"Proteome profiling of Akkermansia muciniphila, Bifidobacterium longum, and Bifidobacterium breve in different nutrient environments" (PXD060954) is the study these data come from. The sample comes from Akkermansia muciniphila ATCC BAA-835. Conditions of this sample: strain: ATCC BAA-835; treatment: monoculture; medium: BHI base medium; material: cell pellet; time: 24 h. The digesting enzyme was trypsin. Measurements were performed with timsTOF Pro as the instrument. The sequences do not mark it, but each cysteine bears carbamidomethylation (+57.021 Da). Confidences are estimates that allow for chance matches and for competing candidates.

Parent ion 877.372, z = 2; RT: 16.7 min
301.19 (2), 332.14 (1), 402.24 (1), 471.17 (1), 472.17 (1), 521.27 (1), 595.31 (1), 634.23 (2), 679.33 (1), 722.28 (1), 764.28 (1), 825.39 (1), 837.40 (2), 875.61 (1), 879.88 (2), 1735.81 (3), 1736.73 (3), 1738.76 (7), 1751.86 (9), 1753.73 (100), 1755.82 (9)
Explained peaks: 471.17: b3 +YCF; 634.23: b4 +Y; 1753.73: precursor
Interpretation: YCFYENPGEHNAPR
P(correct): 35%
Precursor neutral mass: 1752.729 Da